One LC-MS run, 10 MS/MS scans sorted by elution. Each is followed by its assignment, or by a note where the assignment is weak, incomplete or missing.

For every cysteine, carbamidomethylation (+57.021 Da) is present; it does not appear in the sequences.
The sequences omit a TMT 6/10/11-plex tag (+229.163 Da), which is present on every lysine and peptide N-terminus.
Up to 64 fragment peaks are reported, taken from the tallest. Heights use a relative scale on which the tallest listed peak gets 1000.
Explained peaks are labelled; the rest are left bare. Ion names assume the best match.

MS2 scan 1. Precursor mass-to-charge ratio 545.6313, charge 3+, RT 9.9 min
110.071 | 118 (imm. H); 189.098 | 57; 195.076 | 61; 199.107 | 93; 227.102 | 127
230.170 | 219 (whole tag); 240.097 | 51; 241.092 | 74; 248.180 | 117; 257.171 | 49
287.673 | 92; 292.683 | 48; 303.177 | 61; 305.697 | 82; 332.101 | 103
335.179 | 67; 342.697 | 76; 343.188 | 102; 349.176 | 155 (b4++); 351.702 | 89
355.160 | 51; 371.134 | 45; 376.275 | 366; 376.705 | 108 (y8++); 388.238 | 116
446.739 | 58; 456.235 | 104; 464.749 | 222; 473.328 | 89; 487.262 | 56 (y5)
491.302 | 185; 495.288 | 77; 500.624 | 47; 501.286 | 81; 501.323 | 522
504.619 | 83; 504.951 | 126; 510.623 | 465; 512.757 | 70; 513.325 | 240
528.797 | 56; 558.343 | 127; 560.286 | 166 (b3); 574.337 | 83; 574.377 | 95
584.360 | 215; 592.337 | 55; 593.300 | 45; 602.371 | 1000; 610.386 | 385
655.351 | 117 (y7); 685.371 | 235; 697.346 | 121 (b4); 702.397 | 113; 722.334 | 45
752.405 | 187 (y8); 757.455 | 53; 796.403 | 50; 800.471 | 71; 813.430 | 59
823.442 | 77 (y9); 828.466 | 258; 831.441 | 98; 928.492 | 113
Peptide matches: {"DTNHLAPPAPASGR isolated at M+2": 0.60, "PSSEVREEDK isolated at M+1": 0.05}

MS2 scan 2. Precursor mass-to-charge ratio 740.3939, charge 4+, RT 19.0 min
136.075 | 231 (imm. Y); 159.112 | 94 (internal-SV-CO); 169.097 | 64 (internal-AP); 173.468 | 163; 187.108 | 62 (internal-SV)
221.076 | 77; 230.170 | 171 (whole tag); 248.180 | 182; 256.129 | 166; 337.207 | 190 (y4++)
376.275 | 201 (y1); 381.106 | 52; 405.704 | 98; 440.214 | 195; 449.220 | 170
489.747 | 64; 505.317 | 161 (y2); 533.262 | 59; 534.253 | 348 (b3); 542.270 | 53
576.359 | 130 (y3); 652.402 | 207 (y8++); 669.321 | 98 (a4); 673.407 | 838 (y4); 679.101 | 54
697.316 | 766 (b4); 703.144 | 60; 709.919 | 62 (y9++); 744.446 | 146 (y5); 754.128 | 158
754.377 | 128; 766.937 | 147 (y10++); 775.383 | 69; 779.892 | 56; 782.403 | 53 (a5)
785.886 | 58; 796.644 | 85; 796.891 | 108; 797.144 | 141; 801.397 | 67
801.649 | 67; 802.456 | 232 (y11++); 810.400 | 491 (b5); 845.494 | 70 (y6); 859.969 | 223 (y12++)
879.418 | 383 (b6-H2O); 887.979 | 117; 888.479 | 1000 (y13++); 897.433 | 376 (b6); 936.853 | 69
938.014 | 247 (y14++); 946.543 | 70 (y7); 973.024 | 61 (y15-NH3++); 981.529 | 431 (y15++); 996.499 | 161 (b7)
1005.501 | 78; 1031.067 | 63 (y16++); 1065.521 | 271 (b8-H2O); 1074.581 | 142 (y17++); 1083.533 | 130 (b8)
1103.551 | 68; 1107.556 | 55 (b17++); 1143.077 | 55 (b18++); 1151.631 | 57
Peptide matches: {"SGCYISVSVGDANDKTTAPAEK isolated at M+1": 0.99}

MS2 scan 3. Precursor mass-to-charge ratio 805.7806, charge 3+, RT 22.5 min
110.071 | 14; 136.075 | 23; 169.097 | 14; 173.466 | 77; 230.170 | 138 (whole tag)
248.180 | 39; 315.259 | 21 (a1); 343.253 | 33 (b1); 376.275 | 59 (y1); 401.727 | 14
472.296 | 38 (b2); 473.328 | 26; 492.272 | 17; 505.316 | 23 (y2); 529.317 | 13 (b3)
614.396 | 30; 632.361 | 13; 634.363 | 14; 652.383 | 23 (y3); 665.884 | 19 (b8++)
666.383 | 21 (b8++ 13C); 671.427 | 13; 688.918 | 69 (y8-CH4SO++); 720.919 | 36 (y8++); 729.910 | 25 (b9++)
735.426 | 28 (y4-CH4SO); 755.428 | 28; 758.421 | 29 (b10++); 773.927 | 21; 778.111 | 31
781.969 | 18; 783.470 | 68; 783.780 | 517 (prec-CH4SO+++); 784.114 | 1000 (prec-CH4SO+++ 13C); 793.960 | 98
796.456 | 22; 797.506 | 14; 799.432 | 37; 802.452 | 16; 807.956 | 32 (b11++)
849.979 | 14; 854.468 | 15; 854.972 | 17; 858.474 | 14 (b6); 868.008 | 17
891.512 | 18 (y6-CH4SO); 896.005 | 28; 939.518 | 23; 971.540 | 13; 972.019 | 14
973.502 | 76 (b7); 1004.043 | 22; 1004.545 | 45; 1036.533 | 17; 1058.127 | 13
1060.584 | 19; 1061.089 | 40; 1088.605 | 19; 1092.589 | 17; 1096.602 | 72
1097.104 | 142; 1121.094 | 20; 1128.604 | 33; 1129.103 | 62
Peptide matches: {"IEGLSEDKQGVM[Oxidation]FEK isolated at M+2": 0.90}

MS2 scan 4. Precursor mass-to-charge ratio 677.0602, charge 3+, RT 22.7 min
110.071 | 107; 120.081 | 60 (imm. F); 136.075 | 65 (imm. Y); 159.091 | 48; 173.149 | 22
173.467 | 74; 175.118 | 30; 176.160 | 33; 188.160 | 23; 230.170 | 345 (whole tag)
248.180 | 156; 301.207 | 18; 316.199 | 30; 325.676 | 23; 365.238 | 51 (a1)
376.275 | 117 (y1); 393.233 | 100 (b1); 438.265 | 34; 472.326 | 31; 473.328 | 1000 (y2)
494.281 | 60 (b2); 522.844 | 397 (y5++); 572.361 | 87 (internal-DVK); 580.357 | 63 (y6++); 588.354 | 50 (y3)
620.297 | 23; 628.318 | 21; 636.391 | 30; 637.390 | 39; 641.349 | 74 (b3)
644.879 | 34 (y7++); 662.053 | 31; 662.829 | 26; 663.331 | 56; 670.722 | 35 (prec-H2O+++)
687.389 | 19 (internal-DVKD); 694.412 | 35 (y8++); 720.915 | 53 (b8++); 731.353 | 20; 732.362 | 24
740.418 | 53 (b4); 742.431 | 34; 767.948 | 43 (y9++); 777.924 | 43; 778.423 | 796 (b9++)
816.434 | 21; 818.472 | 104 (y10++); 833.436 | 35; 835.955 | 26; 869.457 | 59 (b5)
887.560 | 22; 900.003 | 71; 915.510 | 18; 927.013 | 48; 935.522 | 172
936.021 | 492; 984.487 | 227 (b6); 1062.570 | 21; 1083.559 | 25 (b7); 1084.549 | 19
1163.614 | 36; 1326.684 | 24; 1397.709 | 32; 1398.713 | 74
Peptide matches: {"YTFVEDVKDPK isolated at M+1": 0.99}

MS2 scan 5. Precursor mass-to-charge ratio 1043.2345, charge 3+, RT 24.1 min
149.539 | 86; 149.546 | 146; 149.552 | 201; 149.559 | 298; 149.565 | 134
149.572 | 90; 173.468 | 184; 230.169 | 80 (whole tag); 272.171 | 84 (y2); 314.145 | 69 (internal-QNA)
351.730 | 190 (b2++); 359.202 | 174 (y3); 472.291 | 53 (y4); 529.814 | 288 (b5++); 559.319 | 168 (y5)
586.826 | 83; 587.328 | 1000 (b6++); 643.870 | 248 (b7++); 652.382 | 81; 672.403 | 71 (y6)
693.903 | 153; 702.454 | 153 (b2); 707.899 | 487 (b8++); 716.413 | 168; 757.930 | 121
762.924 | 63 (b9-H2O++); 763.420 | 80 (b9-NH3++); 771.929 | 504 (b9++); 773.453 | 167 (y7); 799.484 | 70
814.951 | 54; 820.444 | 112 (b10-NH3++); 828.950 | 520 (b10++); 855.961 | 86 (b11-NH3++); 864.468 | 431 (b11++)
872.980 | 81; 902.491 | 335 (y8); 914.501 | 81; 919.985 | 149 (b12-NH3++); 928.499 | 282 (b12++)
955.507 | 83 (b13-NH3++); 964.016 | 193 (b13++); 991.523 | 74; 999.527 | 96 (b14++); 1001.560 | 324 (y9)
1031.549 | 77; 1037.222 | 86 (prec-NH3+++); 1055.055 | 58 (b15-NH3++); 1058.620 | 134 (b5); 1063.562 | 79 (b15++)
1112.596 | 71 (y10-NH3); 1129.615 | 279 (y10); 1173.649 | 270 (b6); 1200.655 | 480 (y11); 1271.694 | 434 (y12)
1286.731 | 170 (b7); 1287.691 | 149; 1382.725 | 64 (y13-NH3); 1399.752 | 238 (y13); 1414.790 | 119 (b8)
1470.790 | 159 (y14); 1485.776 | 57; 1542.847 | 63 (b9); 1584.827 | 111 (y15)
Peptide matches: {"KDQLDDIQQNAQAAQVETLSISPR isolated at M+1": 0.99}

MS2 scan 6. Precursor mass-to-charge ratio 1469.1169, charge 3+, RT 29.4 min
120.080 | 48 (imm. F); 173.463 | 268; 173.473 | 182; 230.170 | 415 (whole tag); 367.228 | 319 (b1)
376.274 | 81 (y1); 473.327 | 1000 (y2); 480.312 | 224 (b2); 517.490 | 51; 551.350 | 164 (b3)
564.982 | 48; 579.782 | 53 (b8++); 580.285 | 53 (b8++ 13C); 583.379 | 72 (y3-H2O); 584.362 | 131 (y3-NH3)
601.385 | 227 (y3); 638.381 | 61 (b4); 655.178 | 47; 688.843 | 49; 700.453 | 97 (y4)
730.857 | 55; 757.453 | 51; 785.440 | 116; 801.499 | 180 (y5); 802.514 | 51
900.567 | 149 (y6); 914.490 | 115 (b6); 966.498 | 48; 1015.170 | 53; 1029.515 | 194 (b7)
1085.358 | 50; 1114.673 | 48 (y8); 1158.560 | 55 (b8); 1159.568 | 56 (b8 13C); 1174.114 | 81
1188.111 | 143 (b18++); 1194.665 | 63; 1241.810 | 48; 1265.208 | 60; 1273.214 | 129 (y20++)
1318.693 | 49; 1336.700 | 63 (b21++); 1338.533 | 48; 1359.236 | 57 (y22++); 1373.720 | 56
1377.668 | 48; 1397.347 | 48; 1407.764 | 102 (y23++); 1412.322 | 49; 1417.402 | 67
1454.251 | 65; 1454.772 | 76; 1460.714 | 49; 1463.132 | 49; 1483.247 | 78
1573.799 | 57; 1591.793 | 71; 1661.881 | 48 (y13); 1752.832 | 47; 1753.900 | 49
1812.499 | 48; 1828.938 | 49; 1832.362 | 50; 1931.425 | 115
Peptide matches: {"HIASFEDEFATLPGDASKPISAYGPETVDVTVQPK isolated at M+1": 0.99}

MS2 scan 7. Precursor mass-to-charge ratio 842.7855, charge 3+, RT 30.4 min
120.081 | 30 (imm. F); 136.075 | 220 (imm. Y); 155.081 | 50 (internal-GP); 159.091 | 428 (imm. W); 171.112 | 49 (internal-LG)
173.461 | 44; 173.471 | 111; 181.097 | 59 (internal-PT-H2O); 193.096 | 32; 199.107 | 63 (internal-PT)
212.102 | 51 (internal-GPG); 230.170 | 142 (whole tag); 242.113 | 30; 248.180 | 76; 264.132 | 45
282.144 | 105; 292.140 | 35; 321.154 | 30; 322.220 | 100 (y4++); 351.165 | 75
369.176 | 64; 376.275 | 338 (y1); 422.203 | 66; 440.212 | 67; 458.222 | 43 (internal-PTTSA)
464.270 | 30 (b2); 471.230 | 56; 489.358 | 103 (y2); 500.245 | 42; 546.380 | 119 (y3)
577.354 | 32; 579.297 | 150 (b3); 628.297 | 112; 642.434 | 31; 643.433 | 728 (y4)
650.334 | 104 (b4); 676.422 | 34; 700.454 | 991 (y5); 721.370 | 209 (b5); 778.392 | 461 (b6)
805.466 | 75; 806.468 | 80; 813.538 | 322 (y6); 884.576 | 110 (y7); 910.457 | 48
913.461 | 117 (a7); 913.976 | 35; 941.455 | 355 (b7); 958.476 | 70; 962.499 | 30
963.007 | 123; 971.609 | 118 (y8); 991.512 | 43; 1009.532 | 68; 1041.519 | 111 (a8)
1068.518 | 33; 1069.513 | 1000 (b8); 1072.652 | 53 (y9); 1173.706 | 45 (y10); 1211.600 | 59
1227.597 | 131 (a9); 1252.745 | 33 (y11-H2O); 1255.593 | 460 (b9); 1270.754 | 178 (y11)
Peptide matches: {"FSDAAGYQWPTTSALGPGIK isolated at M+1": 0.99}

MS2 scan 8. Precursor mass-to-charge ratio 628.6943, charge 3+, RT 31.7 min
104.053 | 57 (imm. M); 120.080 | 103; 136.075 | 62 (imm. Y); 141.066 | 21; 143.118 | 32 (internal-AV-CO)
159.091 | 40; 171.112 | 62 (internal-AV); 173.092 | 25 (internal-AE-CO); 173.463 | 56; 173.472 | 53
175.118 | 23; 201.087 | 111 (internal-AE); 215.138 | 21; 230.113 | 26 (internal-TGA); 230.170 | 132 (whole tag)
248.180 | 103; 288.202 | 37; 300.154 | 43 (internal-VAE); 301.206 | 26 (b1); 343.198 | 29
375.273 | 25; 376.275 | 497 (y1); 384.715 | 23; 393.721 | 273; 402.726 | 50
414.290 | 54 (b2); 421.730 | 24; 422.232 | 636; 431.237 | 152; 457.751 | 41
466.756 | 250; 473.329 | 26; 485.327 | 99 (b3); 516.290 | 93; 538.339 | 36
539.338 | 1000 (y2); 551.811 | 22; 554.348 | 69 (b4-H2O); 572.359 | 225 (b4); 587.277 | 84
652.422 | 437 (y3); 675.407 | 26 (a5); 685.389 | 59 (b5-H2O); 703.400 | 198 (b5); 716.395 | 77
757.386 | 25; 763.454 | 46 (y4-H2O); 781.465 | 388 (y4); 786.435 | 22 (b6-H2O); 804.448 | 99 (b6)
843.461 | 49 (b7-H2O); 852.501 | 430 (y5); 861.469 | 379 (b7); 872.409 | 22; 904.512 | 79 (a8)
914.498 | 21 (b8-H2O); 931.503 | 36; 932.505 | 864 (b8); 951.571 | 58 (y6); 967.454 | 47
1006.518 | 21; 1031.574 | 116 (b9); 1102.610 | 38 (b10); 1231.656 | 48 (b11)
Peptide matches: {"AIASMTGAVAELYK isolated at M+1": 0.99}

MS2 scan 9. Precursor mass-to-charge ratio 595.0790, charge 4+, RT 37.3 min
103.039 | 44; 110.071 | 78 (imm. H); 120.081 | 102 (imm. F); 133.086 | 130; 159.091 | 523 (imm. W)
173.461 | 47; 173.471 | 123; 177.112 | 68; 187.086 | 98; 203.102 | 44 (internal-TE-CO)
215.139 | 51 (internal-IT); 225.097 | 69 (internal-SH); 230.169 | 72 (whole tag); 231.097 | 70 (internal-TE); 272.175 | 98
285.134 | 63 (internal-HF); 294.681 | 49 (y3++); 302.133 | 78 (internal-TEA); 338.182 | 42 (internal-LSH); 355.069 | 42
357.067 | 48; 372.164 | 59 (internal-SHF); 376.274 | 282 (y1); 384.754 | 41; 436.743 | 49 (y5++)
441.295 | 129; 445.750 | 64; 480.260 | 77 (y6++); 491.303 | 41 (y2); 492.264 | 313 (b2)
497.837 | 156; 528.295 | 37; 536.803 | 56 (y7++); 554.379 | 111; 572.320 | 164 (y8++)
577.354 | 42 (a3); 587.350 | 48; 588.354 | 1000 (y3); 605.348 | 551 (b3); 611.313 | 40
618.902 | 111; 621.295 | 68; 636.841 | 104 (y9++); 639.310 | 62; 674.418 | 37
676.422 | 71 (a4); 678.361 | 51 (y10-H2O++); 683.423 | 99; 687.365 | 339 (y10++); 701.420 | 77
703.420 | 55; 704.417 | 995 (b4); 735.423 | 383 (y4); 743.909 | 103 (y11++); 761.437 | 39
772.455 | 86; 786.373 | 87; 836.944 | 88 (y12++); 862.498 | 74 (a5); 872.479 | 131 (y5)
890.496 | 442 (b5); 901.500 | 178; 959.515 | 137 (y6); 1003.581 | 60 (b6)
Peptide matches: {"FDIVWITEALSHFPDK isolated at M+1": 0.99}

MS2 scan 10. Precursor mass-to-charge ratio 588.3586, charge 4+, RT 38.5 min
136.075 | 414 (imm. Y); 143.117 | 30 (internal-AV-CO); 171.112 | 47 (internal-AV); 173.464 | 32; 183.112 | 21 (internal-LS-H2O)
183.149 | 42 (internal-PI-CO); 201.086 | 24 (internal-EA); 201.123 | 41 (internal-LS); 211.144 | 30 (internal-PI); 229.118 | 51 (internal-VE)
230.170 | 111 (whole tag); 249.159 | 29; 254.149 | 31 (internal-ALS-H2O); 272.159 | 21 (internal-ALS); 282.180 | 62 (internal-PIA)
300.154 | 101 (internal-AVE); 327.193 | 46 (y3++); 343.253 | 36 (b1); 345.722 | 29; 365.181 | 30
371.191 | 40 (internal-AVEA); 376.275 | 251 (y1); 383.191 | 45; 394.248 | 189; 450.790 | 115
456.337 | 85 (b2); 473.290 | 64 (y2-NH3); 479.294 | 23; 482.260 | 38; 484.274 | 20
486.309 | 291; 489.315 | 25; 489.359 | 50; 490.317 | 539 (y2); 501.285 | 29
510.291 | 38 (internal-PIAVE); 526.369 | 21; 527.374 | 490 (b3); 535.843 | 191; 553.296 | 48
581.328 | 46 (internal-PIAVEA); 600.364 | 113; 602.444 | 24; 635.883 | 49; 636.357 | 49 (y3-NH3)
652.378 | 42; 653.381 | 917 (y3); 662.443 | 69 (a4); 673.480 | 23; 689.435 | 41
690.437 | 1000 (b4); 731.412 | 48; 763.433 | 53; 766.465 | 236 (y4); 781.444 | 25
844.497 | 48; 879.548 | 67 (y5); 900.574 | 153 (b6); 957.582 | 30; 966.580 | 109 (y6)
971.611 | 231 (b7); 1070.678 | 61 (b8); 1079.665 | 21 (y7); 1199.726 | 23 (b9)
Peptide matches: {"LIAYPIAVEALSLIYNK isolated at M+1": 0.99}

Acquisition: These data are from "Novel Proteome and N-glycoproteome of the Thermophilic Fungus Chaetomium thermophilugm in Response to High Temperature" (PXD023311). The sample was prepared from Thermochaetoides thermophila. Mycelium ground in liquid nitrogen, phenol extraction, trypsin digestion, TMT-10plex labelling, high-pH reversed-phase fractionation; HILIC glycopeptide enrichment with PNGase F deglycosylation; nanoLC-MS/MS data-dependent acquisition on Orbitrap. Recorded for this sample: strain: CGMCC 3.17990; material: mycelium; medium: CCM medium; time: 3 days growth; temperature: 30, 50 and 55 °C mixed in one TMT set; fraction: 18. The proteins underwent trypsin digestion. The instrument was Q Exactive Plus, and the fragmentation method was HCD.